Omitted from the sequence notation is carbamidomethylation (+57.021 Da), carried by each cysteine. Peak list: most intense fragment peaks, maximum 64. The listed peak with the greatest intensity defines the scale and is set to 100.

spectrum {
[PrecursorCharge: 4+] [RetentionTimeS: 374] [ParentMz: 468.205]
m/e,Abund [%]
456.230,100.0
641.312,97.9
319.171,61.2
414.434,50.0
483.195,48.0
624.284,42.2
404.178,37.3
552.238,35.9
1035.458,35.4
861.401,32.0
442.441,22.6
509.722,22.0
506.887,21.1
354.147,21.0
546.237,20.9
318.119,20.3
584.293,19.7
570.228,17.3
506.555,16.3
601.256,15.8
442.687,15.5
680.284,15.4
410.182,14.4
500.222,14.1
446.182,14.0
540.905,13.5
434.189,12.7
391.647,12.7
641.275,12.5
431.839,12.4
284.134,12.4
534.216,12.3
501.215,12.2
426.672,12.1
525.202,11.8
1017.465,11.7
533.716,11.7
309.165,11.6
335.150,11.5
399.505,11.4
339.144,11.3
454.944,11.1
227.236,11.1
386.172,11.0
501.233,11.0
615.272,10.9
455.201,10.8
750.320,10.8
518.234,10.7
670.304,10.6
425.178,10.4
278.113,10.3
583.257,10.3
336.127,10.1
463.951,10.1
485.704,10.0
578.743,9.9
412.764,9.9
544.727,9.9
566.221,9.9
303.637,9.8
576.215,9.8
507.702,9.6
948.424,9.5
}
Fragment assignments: 319.171 (y3) | 456.230 (y4) | 584.293 (y5) | 641.312 (y6) | 861.401 (y8) | 948.424 (y9) | 1035.458 (y10) | 518.234 (y10 2+) | 615.272 (y12 2+) | 506.555 (y16 3+) | 552.238 (y17 3+) | 414.434 (y17 4+) | 410.182 (b4) | 641.275 (b7) | 533.716 (b12 2+) | 284.134 (y5-NH3 2+) | 624.284 (y6-NH3) | 1017.465 (y10-H2O) | 509.722 (y10-NH3 2+) | 750.320 (y16-H2O 2+) | 335.150 (b3-H2O) | 336.127 (b3-NH3) | 680.284 (b8-H2O) | 525.202 (b12-NH3 2+) | 463.951 (precursor-NH3 4+) | 278.113 (internal GYG) | 506.887 (y16 3+ isotope) | 534.216 (b12 2+ isotope)
Ranked matches:
- SQHGSGSGHSSGYGQHGSR [99%]
Modified residues: none | Matched intensity: 58% | Backbone bonds with an ion: 12 of 18 | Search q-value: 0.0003 | Protein's organism: Homo sapiens | Neutral mass: 1868.791 Da | Peptide ends: one end was not made by the enzyme | Residues whose order the peaks leave open: S1-Q2, S5-S7, G8-H9, G17-R19

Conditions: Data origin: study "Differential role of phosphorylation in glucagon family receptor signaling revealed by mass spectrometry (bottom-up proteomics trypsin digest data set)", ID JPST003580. The sample analysed here came from Homo sapiens. Proteolysis: trypsin.